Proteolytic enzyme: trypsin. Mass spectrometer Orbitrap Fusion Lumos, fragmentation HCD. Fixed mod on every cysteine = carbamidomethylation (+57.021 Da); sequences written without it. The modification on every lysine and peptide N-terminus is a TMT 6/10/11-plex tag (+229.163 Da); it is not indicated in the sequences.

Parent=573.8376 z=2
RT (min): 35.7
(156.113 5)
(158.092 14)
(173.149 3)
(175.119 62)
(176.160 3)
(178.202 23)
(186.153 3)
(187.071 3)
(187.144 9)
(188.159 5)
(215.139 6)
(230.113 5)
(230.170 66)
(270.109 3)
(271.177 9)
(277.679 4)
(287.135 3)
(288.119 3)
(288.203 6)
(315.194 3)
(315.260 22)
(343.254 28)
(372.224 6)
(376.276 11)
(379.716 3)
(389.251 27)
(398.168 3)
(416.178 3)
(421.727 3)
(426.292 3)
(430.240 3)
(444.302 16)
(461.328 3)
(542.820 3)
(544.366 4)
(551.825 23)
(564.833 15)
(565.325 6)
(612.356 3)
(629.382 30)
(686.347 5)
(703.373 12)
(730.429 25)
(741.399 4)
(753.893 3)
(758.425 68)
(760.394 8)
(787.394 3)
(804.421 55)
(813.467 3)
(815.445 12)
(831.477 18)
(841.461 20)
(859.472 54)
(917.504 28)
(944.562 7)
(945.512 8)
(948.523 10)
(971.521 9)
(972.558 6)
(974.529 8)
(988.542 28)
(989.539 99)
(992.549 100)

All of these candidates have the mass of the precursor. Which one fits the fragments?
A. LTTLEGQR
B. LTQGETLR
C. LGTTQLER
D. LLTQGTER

Candidate B, LTQGETLR. b and y ions matched in the spectrum: 6 for A, 11 for B, 5 for C and 4 for D.

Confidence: high, 99%
Marked peaks:
b5: 758.425
whole tag: 230.170
y1: 175.119
y7: 804.421
b6: 859.472
b4: 629.382
b1: 343.254
y3: 389.251
a5: 730.429
a1: 315.260
b6-H2O: 841.461
a6: 831.477
b2: 444.302
precursor-H2O^2: 564.833
y1-NH3: 158.092
y6: 703.373
y2-NH3: 271.177
internal TL-CO: 187.144
a7: 944.562
internal TL: 215.139
y3-NH3: 372.224
y2: 288.203
b7: 972.558
precursor-NH3^2: 565.325
internal TQ: 230.113
y6-NH3: 686.347
a3: 544.366
b5-NH3: 741.399
internal GET-H2O: 270.109
internal GE: 187.071
y7-NH3: 787.394
internal TQGE: 416.178
b4-NH3: 612.356
b2-H2O: 426.292
internal TQG: 287.135
internal GET: 288.119